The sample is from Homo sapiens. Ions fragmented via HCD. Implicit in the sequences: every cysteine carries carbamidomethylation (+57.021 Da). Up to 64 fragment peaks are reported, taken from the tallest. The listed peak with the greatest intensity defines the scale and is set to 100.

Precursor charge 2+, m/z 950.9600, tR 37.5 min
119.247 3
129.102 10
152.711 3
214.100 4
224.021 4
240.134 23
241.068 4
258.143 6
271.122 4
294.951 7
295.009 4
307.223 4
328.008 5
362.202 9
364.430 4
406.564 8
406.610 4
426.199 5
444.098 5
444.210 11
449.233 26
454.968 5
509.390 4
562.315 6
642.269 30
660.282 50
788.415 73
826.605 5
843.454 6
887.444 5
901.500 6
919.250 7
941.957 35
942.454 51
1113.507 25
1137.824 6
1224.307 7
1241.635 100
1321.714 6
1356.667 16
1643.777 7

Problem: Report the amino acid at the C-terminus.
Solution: K = lysine.

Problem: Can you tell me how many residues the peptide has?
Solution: The peptide has 17 residues.

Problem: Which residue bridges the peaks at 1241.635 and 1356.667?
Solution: They sit 115.032 apart, and that matches aspartate (D) (residue mass 115.027).

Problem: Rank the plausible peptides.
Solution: Q(+0.98)KADTDPENLPEISSQK
Confidence: 99%

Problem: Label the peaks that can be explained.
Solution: 1241.635 is y11; 788.415 is y7; 942.454 is parent-NH3++; 660.282 is b6; 941.957 is parent-H2O++; 642.269 is b6-H2O; 449.233 is y4; 1113.507 is b10; 240.134 is b2-H2O; 1356.667 is y12; 444.210 is b4; 129.102 is y1-H2O; 362.202 is y3; 1643.777 is y15; 901.500 is y8; 562.315 is y5; 258.143 is b2; 426.199 is b4-H2O

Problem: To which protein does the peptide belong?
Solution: Endoplasmic reticulum mannosyl-oligosaccharide 1,2-alpha-mannosidase (MAN1B1, Q9UKM7), residues 140 to 156.

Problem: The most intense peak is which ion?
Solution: Identity of m/z 1241.635: y11 - the last 11 residues (PENLPEISSQK), charge 1+.

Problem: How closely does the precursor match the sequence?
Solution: A theoretical m/z of 950.9604 puts the error at -0.4 ppm.